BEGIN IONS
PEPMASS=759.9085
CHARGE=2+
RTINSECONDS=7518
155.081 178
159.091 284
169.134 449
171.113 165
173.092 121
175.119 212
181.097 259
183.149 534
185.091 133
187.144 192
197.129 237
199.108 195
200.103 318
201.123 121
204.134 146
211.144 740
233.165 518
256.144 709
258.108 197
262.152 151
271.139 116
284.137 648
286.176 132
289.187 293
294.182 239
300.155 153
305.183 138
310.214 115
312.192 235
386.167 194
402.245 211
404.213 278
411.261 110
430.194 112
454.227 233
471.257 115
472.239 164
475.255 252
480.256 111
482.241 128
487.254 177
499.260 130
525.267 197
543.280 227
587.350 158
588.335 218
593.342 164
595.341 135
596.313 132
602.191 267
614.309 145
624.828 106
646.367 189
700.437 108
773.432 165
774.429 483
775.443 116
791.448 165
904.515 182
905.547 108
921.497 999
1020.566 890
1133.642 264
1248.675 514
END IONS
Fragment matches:
ion	m/z
y_1	175.119
y_4	402.245
y_6	646.367
y_7	774.429
y_8	921.497
y_9	1020.566
y_10	1133.642
y_11	1248.675
b_3	200.103
b_4	271.139
b_5	386.167
AAD internal	258.108
ADI internal	300.155
DIVF internal	475.255
Sequence: GAAADIVFQMIGGIR
Posterior probability: 90%
Other contenders: GAAADIVFQMLGGIR (5%)
The sequence fits with Ile and with Leu.
Mods: none | Calculated mass: 1517.8024 Da | Precursor mass error: +0.0 ppm | Backbone bonds with an ion: 9 of 14 | Protein: Inosine-5'-monophosphate dehydrogenase (guaB, A0A0H2ZNT2) | Protein positions: 431-445 | Species: Streptococcus pneumoniae | Residues whose order the peaks leave open: G1-A3, M10-I11, G12-I14

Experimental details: Origin (species): Streptococcus pneumoniae D39. Conditions of this sample: strain: D39; material: cell lysate; medium: C+Y medium; time: exponential phase (OD600 0.2); extract: GFP-Trap pull-down. Peptides were produced with trypsin as the protease. Measured on Orbitrap Exploris 480.